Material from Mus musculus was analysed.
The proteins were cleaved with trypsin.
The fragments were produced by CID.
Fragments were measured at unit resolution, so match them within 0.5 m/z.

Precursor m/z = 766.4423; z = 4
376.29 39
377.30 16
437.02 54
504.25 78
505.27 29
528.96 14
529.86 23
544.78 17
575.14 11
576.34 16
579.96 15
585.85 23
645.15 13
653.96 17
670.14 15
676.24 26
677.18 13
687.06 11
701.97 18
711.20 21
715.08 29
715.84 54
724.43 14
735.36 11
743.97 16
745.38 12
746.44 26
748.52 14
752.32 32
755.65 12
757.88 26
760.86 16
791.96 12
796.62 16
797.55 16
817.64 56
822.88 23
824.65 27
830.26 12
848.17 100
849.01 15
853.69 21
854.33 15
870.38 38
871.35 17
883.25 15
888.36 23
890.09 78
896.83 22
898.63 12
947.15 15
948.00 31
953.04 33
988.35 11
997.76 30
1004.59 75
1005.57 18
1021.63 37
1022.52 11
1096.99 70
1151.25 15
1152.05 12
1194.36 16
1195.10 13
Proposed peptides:
1. (+229.16)-W(+3.99)LPAGDALLQMITIHLPSPVTAQK(+229.16) | 0.35
Observed mass: 3061.740 Da
Labelled peaks: 504.25 y2; 817.64 y13++; 376.29 y1; 948.00 b15++; 676.24 y4; 653.96 y10++; 760.86 y12++; 1194.36 b20++; 883.25 y14++; 947.15 y15++; 677.18 y4 M+1; 575.14 y3